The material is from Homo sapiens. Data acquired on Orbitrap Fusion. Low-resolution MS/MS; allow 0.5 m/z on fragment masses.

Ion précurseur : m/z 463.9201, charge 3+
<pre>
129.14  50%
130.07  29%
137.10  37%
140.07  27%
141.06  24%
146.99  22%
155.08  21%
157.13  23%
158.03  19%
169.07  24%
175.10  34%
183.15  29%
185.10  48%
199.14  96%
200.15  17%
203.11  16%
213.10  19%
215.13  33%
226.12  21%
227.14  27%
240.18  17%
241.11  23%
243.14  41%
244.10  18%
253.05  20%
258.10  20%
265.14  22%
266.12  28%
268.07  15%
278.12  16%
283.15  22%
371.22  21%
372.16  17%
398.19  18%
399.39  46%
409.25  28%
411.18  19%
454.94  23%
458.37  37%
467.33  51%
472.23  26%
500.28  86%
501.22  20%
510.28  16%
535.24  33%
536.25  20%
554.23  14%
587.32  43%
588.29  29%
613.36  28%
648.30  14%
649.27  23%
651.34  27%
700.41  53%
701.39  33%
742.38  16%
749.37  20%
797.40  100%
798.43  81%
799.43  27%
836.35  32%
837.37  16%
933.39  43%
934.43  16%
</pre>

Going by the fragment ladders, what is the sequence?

With a charge of 3+, the precursor at m/z 463.9201 amounts to 1388.738 Da as a neutral molecule.

The y ladder begins at 19.018 (water plus a proton) and is read from the C-terminus:
y ion 155.08: +136.06 = residues left unassigned
y ion 283.15: +128.07 = K/Q
y ion 398.19: +115.04 = D
y ion 535.24: +137.05 = H
y ion 648.30: +113.06 = L/I
y ion 749.37: +101.07 = T
y ion 836.35: +86.98 = S
y ion 933.39: +97.04 = P
The last y ion falls 456.36 short of MH+, which corresponds to residues left unassigned

b ladder (N-terminus first), start = proton (1.007):
b2 227.14: +226.13 = a gap, perhaps E + P, or L/I + L/I
b ion 742.38: +515.24 = residues left unassigned

b 227.14 plus y 933.39 differs from the neutral mass plus two protons by 230.22 = a gap, perhaps D + D, or E + T, or M + V

These singly charged ions give only part of the sequence: [226.13 Da][230.22 Da]PSTLHD(K/Q)[136.06 Da]. Leu and Ile weigh the same, so both are written L.

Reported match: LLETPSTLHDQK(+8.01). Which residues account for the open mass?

226.13 Da is LL, whose residues add up to 226.168.
230.22 Da is ET, whose residues add up to 230.090.
136.06 Da is K(+8.01), whose residues add up to 136.109.
Its calculated mass is 1388.739 Da, and the precursor gives 1388.738.

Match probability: 99%
Peak identities: 137.10 = y1-H2O, 155.08 = y1, 199.14 = a2, 227.14 = b2, 265.14 = y2-H2O, 266.12 = y2-NH3, 283.15 = y2, 398.19 = y3, 467.33 = y8++, 535.24 = y4, 554.23 = b5 or b10++, 648.30 = y5, 742.38 = b7, 749.37 = y6, 836.35 = y7, 837.37 = y7 isotope, 933.39 = y8, 934.43 = y8 isotope